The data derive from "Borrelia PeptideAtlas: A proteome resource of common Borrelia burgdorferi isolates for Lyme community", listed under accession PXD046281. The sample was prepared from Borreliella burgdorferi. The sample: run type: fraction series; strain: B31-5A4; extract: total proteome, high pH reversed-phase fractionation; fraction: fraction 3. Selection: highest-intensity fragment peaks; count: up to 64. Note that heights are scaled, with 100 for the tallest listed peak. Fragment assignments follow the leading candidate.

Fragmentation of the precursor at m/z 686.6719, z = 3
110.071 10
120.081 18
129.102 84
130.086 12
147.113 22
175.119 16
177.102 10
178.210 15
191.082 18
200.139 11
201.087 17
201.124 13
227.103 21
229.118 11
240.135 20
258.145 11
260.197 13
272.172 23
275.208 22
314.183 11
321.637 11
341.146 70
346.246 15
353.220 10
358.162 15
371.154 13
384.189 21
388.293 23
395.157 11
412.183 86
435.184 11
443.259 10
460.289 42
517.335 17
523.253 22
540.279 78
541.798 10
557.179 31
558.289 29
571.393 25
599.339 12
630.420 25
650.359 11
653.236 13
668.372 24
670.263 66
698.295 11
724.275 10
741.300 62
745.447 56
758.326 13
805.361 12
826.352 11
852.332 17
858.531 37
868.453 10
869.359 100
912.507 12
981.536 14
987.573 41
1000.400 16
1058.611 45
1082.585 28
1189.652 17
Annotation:
y1 +K	147.113
y2 +I	260.197
y3 +K	388.293
y4 +E	517.335
y5 +L	630.420
y6 +D	745.447
y7 +I	858.531
y8 +E	987.573
y9 +A	1058.611
y10 +M	1189.652
y1-H2O	129.102
y1-NH3	130.086
y11-H2O^2+	650.359
y15-H2O^2+	868.453
b7-CH4SO	805.361
AE internal	201.087
DL-CO internal	201.124
DL internal	229.118
EK-H2O internal	240.135
EK internal	258.145
EID internal	358.162
imm(H)	110.071
Possible identities:
* [+42.0106]-N[+0.9840]M[+15.9949]HDLAQMAEIDLEKIK: 90%
PTMs: acetylation on the N-terminus, deamidation on N1 and oxidation on M2
Calculated monoisotopic mass: 2056.9809 Da
Precursor error: +6.3 ppm
Explained intensity: 33%
Observed mass: 2056.994 Da
Order not shown by the fragments: N1-Q7